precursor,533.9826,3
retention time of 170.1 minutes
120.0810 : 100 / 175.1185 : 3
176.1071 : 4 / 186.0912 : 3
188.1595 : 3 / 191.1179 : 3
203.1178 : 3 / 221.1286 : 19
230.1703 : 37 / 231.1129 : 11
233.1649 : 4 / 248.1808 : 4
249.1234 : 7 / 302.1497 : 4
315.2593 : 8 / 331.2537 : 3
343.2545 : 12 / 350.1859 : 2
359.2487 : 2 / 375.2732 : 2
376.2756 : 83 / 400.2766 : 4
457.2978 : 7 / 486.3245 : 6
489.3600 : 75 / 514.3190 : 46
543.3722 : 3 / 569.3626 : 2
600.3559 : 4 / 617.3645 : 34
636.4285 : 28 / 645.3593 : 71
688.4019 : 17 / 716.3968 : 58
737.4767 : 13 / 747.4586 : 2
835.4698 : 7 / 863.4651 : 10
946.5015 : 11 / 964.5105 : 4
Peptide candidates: {"[+229.1629]-IGGGMAFTFLK[+229.1629]": "99%"}
PTMs: a TMT 6/10/11-plex tag on the N-terminus and a TMT 6/10/11-plex tag on K11 | Precursor mass error: -0.0 ppm | Explained intensity: 93% | Backbone bonds with an ion: 10 of 10 | Taxon: Homo sapiens | Neutral mass: 1598.926 Da | Order not shown by the fragments: none
Peaks accounted for:
y1	376.2756
y2	489.3600
y3	636.4285
y4	737.4767
b1	343.2545
b2	400.2766
b3	457.2978
b4	514.3190
b5	645.3593
b6	716.3968
b7	863.4651
b8	964.5105
y1-NH3	359.2487
b8-H2O	946.5015
a1	315.2593
a4	486.3245
a5	617.3645
a6	688.4019
a7	835.4698
int(FT-CO)	221.1286
int(FT-H2O)	231.1129
int(FT)	249.1234
F immonium	120.0810
intact tag	230.1703

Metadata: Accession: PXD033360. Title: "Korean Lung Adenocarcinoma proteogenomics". The sample was prepared from Homo sapiens. Proteolytic enzyme: trypsin. The instrument in this experiment was Q Exactive; ions were fragmented by HCD.